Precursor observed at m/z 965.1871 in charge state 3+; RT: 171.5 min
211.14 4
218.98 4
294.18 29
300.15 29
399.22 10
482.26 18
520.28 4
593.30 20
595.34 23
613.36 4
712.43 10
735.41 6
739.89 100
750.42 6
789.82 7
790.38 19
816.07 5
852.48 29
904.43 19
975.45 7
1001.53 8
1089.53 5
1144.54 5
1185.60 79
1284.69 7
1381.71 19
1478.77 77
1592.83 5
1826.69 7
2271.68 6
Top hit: DAIVTIVSAMSTIIPPVPLANPENQFR, 90%
Explained intensity: 88%
Bond coverage: 11 of 26
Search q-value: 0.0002
Measured neutral mass: 2892.539 Da
Residues the ladder does not order: D1-I3, T5-I6, S8-M10, S11-I14, P16-V17, P18-L19, P22-R27
Annotation:
790.38 y6
904.43 y7 +N
975.45 y8 +A
1185.60 y10 +PL
593.30 y10^2
1381.71 y12 +PV
1478.77 y13 +P
739.89 y13^2
300.15 b3 +DAI
399.22 b4 +V
613.36 b6 +TI
712.43 b7 +V
1001.53 b10 +SAM
482.26 b5-H2O
595.34 b6-H2O
852.48 b9-H2O
211.14 int(IP)
294.18 int(PPV)

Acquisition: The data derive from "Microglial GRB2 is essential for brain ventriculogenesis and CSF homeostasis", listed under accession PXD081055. Source organism: Mus musculus. The sample: material: whole brain; genotype: microglia-specific Grb2 knockout (Cx3cr1-Cre Grb2 fl/fl); health: hydrocephalus. Enzyme: trypsin. Instrument: Q Exactive Plus, HCD.